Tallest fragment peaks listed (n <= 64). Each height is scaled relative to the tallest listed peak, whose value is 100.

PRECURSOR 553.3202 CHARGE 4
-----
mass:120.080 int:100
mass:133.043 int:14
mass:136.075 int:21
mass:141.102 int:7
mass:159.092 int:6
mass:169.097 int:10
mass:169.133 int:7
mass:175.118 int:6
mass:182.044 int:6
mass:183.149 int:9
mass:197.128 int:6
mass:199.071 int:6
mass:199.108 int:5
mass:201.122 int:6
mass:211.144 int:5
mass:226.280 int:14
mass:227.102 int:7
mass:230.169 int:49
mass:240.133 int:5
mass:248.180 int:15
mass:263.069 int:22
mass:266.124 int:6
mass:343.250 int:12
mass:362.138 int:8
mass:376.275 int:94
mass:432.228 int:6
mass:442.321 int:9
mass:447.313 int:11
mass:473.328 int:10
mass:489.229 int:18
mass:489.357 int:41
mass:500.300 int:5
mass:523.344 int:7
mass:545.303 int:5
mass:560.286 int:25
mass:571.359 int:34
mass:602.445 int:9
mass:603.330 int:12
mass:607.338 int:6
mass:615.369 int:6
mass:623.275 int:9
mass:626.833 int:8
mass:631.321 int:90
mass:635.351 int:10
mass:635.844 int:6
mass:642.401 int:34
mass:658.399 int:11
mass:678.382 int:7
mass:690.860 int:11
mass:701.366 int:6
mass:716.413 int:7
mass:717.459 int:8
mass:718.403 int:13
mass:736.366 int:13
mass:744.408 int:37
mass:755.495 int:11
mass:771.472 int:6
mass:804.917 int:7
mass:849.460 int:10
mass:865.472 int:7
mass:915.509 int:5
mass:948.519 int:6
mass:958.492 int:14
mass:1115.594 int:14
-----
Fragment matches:
imm C(cam) 133.043
cleaved tag 230.169
b1 343.250
y1 376.275
b2 442.321
y2 489.357
b3 571.359
y3 602.445
b9^2 626.833
b4 642.401
b10^2 690.860
y4 717.459
b5 755.495
b12^2 804.917
b6 915.509
b8 1115.594
Peptide: (+229.16)-LVEALC(+57.02)AEHQIN(+0.98)LIK(+229.16) [98%]
Modifications: a TMT 6/10/11-plex tag on the N-terminus, carbamidomethylation on C6, deamidation on N12 and a TMT 6/10/11-plex tag on K15
Formula: C93[13C]8H170N22[15N]2O28S
Error: -1.3 ppm
Matched intensity: 36%
Bond coverage: 13 of 14
From protein: Small ribosomal subunit protein eS12 (RPS12, P25398)
Location: 64-78
Protein's organism: Homo sapiens
Precursor neutral mass: 2209.252 Da
Order not shown by the fragments: A7-E8

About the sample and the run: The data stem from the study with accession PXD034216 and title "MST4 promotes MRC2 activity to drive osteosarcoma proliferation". The sample under study is from Homo sapiens. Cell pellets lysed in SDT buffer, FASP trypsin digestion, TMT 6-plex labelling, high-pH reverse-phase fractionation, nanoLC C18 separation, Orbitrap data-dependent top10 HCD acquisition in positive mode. The digesting enzyme was trypsin. MS instrument: Orbitrap Fusion | fragmentation: HCD.